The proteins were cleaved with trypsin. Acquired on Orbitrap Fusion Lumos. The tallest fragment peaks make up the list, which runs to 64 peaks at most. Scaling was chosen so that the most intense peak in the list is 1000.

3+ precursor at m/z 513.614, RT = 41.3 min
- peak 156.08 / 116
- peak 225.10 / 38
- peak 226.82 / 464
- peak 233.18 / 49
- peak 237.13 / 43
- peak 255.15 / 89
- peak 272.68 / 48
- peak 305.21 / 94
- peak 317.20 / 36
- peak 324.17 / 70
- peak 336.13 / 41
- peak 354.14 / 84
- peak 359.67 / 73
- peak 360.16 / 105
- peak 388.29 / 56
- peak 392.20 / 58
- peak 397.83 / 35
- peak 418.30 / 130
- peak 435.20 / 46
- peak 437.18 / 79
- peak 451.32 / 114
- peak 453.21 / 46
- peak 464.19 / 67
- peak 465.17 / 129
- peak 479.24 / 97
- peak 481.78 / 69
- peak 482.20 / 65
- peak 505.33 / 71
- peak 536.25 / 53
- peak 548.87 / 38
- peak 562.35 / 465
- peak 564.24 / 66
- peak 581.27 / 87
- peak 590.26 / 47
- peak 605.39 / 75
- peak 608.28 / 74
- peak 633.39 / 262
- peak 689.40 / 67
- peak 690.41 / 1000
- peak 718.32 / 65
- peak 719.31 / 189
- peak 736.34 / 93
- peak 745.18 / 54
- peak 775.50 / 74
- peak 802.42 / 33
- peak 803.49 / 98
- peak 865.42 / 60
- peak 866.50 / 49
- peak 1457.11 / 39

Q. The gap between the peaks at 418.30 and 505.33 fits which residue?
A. The gap equals 87.03 and corresponds to serine (S), which has a residue mass of 87.03.

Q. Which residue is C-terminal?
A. It is histidine (H).

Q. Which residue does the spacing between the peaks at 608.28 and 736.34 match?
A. The distance between the peaks is 128.06, which fits the residue mass of glutamine (Q), 128.06.

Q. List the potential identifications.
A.
#1 (tmtpro)-ISGAGIQESHVH: confident

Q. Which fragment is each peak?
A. 156.08 [y1]; 255.15 [y2]; 392.20 [y3]; 479.24 [y4]; 608.28 [y5]; 736.34 [y6]; 418.30 [b1]; 505.33 [b2]; 562.35 [b3]; 633.39 [b4]; 690.41 [b5]; 803.49 [b6]; 237.13 [y2-18]; 590.26 [y5-18]; 718.32 [y6-18]; 719.31 [y6-17]; 359.67 [y6-18^2+]; 360.16 [y6-17^2+]; 605.39 [a4]; 775.50 [a6]; 225.10 [internal SH]; 324.17 [internal SHV]; 336.13 [internal ESH-18]; 354.14 [internal ESH]; 453.21 [internal ESHV]; 482.20 [internal QESH]; 305.21 [cleaved tag]

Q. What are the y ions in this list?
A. y1, y2, y3, y4, y5 and y6.